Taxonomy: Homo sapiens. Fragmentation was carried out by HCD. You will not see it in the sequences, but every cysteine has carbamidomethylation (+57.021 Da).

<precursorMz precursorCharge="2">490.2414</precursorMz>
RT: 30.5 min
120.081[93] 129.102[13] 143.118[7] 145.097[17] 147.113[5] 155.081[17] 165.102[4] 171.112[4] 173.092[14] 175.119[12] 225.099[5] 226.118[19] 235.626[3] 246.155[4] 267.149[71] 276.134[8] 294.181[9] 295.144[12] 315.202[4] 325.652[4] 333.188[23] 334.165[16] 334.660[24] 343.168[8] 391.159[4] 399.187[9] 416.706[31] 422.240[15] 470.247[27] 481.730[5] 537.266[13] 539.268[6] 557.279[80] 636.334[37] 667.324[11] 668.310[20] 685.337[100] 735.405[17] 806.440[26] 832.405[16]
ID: FFQSHSAR (99%)
Mods: none
Molecular formula: C44H62N14O12
Precursor error: +1.1 ppm
Share of listed intensity explained: 70%
Protein: DNA-directed RNA polymerase II subunit RPB9 (POLR2I, P36954)
Location: 96-103
Measured neutral mass: 978.468 Da
Peak identities: [(120.081, "immonium F"), (175.119, "y1"), (225.099, "internal SH"), (235.626, "y4(2+)"), (246.155, "y2"), (267.149, "a2"), (276.134, "internal FQ"), (295.144, "b2"), (333.188, "y3"), (334.165, "y6-H2O(2+)"), (334.660, "y6-NH3(2+)"), (416.706, "y7(2+)"), (470.247, "y4"), (481.730, "p-NH3(2+)"), (539.268, "y5-H2O"), (557.279, "y5"), (667.324, "y6-H2O"), (668.310, "y6-NH3"), (685.337, "y6"), (832.405, "y7")]